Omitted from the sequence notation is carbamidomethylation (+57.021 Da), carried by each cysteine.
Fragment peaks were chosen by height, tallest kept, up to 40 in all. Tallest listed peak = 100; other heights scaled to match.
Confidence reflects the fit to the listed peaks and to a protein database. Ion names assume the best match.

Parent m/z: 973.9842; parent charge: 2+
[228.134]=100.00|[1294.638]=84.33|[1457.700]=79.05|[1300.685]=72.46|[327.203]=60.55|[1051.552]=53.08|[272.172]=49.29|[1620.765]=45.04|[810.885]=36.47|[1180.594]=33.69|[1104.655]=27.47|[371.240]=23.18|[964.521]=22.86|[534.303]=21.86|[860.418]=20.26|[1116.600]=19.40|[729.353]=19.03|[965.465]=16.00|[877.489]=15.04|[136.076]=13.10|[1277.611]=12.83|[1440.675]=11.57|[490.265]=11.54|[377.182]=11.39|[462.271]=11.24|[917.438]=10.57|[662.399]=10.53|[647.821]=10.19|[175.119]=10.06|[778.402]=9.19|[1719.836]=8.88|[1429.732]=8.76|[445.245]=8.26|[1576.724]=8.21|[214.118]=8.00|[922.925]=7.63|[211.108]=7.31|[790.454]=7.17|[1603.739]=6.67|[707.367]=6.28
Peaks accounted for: b2 228.134 | y11 1294.638 | y12 1457.700 | b3 327.203 | y9 1051.552 | y2 272.172 | y13 1620.765 | y13++ 810.885 | y10 1180.594 | y3 371.240 | y8 964.521 | y4 534.303 | y14++ 860.418 | y12++ 729.353 | p-NH3++ 965.465 | y7 877.489 | imm. Y 136.076 | y11-NH3 1277.611 | y12-NH3 1440.675 | b4 490.265 | NVY internal 377.182 | a4 462.271 | y15++ 917.438 | y5 662.399 | y11++ 647.821 | y1 175.119 | y14 1719.836 | b13 1576.724 | NV internal 214.118 | b2-NH3 211.108 | y6 790.454 | y13-NH3 1603.739
Proposed sequence: INVYYNESSSQKYVPR
Assignment confidence: 99%
Elemental formula: C87H131N23O28
Calculated mass: 1945.9534 Da
Mass error: +0.2 ppm
Share of listed intensity explained: 84%
Cleavages seen: 15 of 15
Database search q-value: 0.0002
Source protein: Tubulin beta-6 chain (TUBB6, Q9BUF5)
Order not shown by the fragments: none

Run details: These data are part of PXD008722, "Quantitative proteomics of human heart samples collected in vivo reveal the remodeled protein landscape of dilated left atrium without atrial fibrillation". The sample was prepared from Homo sapiens. Conditions of this sample: material: right atrium biopsy; clinical group: mitral valve regurgitation; fraction: 7. The proteins underwent trypsin digestion. Mass spectrometer Q Exactive, fragmentation HCD.